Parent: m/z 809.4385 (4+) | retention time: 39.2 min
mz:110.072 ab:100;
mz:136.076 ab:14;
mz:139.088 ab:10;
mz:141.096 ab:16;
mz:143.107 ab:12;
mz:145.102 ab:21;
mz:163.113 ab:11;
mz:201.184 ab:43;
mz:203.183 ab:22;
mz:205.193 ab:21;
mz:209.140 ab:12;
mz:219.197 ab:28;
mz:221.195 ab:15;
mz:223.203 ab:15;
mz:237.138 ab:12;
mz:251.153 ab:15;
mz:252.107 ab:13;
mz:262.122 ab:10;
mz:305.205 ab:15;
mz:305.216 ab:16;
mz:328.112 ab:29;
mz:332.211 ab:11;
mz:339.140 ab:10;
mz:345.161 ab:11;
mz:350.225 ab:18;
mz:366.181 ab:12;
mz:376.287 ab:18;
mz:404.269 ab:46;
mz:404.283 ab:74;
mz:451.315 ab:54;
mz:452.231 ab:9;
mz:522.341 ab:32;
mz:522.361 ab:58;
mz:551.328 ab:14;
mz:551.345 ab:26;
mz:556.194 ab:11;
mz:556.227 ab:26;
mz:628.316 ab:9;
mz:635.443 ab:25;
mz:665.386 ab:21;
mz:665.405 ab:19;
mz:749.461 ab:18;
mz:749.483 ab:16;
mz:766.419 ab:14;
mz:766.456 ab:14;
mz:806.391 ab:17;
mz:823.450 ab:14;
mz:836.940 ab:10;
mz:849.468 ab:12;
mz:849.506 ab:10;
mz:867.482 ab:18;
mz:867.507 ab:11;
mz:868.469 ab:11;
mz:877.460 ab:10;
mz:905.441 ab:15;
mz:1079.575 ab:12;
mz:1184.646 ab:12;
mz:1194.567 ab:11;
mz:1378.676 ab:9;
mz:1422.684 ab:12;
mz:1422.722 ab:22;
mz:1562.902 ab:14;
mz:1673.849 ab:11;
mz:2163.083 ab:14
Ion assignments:
| m/z | ion |
|---|---|
| 451.315 | y1 |
| 522.361 | y2 |
| 635.443 | y3 |
| 749.483 | y4 |
| 1562.902 | y11 |
| 1184.646 | y18++ |
| 404.283 | b1 |
| 551.345 | b2 |
| 665.386 | b3 |
| 766.456 | b4 |
| 867.482 | b5 |
| 1079.575 | b7 |
| 1422.722 | b10 |
| 836.940 | b12++ |
| 2163.083 | b16 |
| 849.468 | b5-H2O |
| 877.460 | b13-H2O++ |
| 376.287 | a1 |
| 209.140 | int(HV-CO) |
| 237.138 | int(HV) |
| 251.153 | int(LH) |
| 262.122 | int(FN) |
| 366.181 | int(DLH) |
| 452.231 | int(SHNI) |
| 556.227 | int(PDDLD) |
| 110.072 | imm H |
| 136.076 | imm Y |
| 305.216 | cleaved tag |
Likeliest peptide: [iTRAQ8plex]-VFNTTPDDLDLHVIYDVSHNIAK[iTRAQ8plex] (0.99)
Mods: an iTRAQ 8-plex tag on the N-terminus and an iTRAQ 8-plex tag on K23 | Molecular formula: C132[13C]14H228N36[15N]2O44 | Calculated mass: 3233.7182 Da | Precursor error: +2.1 ppm | Share of listed intensity explained: 52% | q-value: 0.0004 | Protein match: RNA-splicing ligase RtcB homolog (RTCB, A0ABI7ZBM5) | Position in protein: 335-357 | Species: Felis catus | Observed mass: 3233.725 Da | Residues the ladder does not order: P6-D7, D8-D10, L11-H12, V13-D16, V17-H19

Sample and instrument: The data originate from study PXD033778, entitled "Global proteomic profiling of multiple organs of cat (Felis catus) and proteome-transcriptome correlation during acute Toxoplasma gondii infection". The biological material was derived from Felis catus. Experimental condition: time: 7 days post-infection. The digest was prepared with trypsin. Instrument = TripleTOF 5600.